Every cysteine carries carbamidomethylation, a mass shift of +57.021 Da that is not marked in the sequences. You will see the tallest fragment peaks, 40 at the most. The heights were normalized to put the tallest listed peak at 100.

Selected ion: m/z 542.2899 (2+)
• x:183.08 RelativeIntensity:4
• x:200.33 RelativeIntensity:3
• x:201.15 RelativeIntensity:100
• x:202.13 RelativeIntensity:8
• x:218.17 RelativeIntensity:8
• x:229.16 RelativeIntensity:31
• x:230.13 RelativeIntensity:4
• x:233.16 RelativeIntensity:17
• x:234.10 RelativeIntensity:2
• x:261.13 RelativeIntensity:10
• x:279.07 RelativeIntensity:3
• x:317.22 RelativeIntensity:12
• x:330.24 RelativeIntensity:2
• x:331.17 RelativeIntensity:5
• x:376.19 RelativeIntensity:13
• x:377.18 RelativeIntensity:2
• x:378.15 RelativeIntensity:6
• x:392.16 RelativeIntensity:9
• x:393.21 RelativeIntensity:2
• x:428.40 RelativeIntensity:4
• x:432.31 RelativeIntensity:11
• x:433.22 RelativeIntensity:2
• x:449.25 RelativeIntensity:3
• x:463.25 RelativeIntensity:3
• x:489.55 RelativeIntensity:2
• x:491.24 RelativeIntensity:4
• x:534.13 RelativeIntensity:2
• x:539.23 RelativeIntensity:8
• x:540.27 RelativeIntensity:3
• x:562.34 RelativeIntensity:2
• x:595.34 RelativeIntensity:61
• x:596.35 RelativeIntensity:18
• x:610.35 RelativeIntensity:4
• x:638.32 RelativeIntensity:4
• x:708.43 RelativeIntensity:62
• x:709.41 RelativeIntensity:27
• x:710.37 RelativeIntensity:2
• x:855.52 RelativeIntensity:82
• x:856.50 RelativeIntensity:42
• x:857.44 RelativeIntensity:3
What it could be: {"DLFLYDVAK": 0.99}
Monoisotopic mass: 1082.5648 Da
Precursor mass error: +0.4 ppm
Intensity explained: 80%
Cleavages seen: 6 of 8
Measured neutral mass: 1082.565 Da
Ion assignments:
• x:183.08 RelativeIntensity:4 annotation:none
• x:200.33 RelativeIntensity:3 annotation:none
• x:201.15 RelativeIntensity:100 annotation:a(2)
• x:202.13 RelativeIntensity:8 annotation:none
• x:218.17 RelativeIntensity:8 annotation:y(2)
• x:229.16 RelativeIntensity:31 annotation:b(2)
• x:230.13 RelativeIntensity:4 annotation:none
• x:233.16 RelativeIntensity:17 annotation:none
• x:234.10 RelativeIntensity:2 annotation:none
• x:261.13 RelativeIntensity:10 annotation:none
• x:279.07 RelativeIntensity:3 annotation:none
• x:317.22 RelativeIntensity:12 annotation:y(3)
• x:330.24 RelativeIntensity:2 annotation:none
• x:331.17 RelativeIntensity:5 annotation:none
• x:376.19 RelativeIntensity:13 annotation:b(3)
• x:377.18 RelativeIntensity:2 annotation:b(3) iso1
• x:378.15 RelativeIntensity:6 annotation:none
• x:392.16 RelativeIntensity:9 annotation:none
• x:393.21 RelativeIntensity:2 annotation:none
• x:428.40 RelativeIntensity:4 annotation:y(7)^2
• x:432.31 RelativeIntensity:11 annotation:y(4)
• x:433.22 RelativeIntensity:2 annotation:y(4) iso1
• x:449.25 RelativeIntensity:3 annotation:none
• x:463.25 RelativeIntensity:3 annotation:none
• x:489.55 RelativeIntensity:2 annotation:none
• x:491.24 RelativeIntensity:4 annotation:none
• x:534.13 RelativeIntensity:2 annotation:none
• x:539.23 RelativeIntensity:8 annotation:none
• x:540.27 RelativeIntensity:3 annotation:none
• x:562.34 RelativeIntensity:2 annotation:none
• x:595.34 RelativeIntensity:61 annotation:y(5)
• x:596.35 RelativeIntensity:18 annotation:y(5) iso1
• x:610.35 RelativeIntensity:4 annotation:none
• x:638.32 RelativeIntensity:4 annotation:none
• x:708.43 RelativeIntensity:62 annotation:y(6)
• x:709.41 RelativeIntensity:27 annotation:y(6) iso1
• x:710.37 RelativeIntensity:2 annotation:none
• x:855.52 RelativeIntensity:82 annotation:y(7)
• x:856.50 RelativeIntensity:42 annotation:y(7) iso1
• x:857.44 RelativeIntensity:3 annotation:none

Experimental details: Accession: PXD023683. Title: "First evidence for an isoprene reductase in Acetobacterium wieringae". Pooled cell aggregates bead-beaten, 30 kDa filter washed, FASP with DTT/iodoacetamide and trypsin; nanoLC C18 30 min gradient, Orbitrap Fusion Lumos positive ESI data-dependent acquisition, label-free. Sample details: organism: enrichment culture (Acetobacterium wieringae and Comamonas sp.); material: cells; medium: H2/bicarbonate minimal medium; treatment: isoprene; time: 10 days. Digestion protease: trypsin. Tandem mass spectra were obtained on Orbitrap Fusion Lumos by means of HCD fragmentation. Low-resolution MS/MS; allow 0.5 m/z on fragment masses.